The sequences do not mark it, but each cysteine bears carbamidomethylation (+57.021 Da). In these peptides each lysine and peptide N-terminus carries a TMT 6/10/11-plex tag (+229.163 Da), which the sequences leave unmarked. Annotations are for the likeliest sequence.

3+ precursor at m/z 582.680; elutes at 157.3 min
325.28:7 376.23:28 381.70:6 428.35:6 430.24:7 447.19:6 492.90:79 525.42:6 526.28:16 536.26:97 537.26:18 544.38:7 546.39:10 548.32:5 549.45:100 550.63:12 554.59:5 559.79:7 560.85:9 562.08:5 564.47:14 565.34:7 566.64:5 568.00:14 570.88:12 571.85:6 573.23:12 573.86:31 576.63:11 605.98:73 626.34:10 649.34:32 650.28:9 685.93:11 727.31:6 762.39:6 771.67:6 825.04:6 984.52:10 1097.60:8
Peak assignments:
y1 376.23
y2 536.26
y3 649.34
y3^2+ 325.28
y4 762.39
y4^2+ 381.70
y7^2+ 560.85
b2 430.24
b4 626.34
b5 727.31
b6^2+ 428.35
b7 984.52
b7^2+ 492.90
b8 1097.60
b8^2+ 549.45
b9^2+ 605.98
b10^2+ 685.93
prec-H2O^3+ 576.63
y2 isotope 537.26
y3 isotope 650.28
Candidates:
1) SIPVTQELICK	99%
Explained intensity: 73% | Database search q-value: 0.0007 | Protein match: Inositol 1,4,5-trisphosphate-gated calcium channel ITPR1 (Itpr1, P11881) | Protein positions: 644-654 | Observed mass: 1745.018 Da | Residues whose order the peaks leave open: S1-I2, P3-V4

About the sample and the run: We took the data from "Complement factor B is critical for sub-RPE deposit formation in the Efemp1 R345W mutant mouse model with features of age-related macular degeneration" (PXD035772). The specimen is from Mus musculus. The enzyme used for digestion was trypsin. The mass spectrometer used was Orbitrap Fusion Lumos, with CID as the fragmentation method. Fragment tolerance: 0.5 m/z.